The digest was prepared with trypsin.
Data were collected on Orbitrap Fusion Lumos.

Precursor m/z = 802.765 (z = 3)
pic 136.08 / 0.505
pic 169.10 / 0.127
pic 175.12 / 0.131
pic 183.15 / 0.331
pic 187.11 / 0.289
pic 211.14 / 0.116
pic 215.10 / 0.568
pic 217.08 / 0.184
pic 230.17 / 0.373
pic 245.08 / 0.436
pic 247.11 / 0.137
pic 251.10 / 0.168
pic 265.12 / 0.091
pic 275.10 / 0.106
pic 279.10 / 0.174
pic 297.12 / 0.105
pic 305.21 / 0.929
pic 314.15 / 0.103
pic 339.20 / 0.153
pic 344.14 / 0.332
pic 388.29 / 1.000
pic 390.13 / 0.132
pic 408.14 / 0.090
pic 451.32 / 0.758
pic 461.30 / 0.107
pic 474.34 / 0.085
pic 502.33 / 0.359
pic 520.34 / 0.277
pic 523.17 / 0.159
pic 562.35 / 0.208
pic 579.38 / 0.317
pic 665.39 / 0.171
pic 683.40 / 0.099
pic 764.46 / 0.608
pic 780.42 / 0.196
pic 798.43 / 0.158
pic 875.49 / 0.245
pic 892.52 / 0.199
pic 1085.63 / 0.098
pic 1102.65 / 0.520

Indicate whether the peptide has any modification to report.
Yes, report a TMTpro tag on K8 and a TMTpro tag on K15.

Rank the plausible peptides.
VDEYDYSK(+304.21)PIQGQQK(+304.21) (0.99)

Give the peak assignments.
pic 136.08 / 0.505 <Y immonium>
pic 169.10 / 0.127 <?>
pic 175.12 / 0.131 <?>
pic 183.15 / 0.331 <internal PI-CO>
pic 187.11 / 0.289 <a2>
pic 211.14 / 0.116 <internal PI>
pic 215.10 / 0.568 <b2>
pic 217.08 / 0.184 <internal DE-CO>
pic 230.17 / 0.373 <?>
pic 245.08 / 0.436 <internal DE>
pic 247.11 / 0.137 <?>
pic 251.10 / 0.168 <internal YS>
pic 265.12 / 0.091 <?>
pic 275.10 / 0.106 <?>
pic 279.10 / 0.174 <internal YD>
pic 297.12 / 0.105 <?>
pic 305.21 / 0.929 <tag ion>
pic 314.15 / 0.103 <internal QGQ>
pic 339.20 / 0.153 <internal PIQ>
pic 344.14 / 0.332 <b3>
pic 388.29 / 1.000 <?>
pic 390.13 / 0.132 <internal DEY-H2O>
pic 408.14 / 0.090 <internal DEY>
pic 451.32 / 0.758 <y1>
pic 461.30 / 0.107 <?>
pic 474.34 / 0.085 <?>
pic 502.33 / 0.359 <internal SK(+304.21)-H2O>
pic 520.34 / 0.277 <internal SK(+304.21)>
pic 523.17 / 0.159 <internal DEYD>
pic 562.35 / 0.208 <y2-NH3>
pic 579.38 / 0.317 <y2>
pic 665.39 / 0.171 <internal YSK(+304.21)-H2O>
pic 683.40 / 0.099 <internal YSK(+304.21)>
pic 764.46 / 0.608 <y4>
pic 780.42 / 0.196 <?>
pic 798.43 / 0.158 <internal DYSK(+304.21)>
pic 875.49 / 0.245 <y5-NH3>
pic 892.52 / 0.199 <y5>
pic 1085.63 / 0.098 <y7-NH3>
pic 1102.65 / 0.520 <y7>

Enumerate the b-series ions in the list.
b2 and b3.

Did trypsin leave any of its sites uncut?
Zero missed sites.